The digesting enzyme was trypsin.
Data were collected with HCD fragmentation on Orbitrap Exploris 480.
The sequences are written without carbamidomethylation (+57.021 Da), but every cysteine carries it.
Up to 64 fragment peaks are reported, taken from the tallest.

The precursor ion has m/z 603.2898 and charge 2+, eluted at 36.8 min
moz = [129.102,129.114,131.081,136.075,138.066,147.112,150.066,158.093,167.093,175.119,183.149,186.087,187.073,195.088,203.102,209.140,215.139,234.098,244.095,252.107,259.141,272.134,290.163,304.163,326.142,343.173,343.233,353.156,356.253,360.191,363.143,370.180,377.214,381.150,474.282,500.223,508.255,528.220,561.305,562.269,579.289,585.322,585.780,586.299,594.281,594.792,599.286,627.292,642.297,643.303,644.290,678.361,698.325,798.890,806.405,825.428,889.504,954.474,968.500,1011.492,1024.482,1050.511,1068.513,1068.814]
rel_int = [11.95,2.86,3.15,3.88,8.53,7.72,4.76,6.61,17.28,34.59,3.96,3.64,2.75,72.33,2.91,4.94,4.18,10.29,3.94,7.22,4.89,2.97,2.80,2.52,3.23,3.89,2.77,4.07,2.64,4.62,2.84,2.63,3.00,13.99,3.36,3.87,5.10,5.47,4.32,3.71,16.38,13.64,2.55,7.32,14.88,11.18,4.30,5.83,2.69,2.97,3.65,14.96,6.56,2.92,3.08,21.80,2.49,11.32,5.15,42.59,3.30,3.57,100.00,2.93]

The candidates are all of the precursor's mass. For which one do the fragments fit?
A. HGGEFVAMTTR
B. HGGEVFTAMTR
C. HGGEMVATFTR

A (HGGEFVAMTTR). The counts of b and y ions that match are 15 for A, 10 for B and 8 for C.

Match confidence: high, 99%
Peak labels: 1068.513 y(10); 195.088 b(2); 1011.492 y(9); 175.119 y(1); 825.428 y(7); 167.093 a(2); 579.289 y(5); 678.361 y(6); 594.281 p-18(2+); 381.150 b(4); 954.474 y(8); 234.098 b(3)-18; 252.107 b(3); 158.093 y(1)-17; 698.325 b(7); 627.292 b(6); 528.220 b(5); 508.255 y(4); 259.141 y(2)-17; 360.191 y(3)-17; 353.156 a(4); 244.095 internal-GGE; 500.223 a(5); 562.269 y(5)-17; 1050.511 y(10)-18; 377.214 y(3); 203.102 internal-TT; 129.114 immonium R; 363.143 b(4)-18; 187.073 internal-GE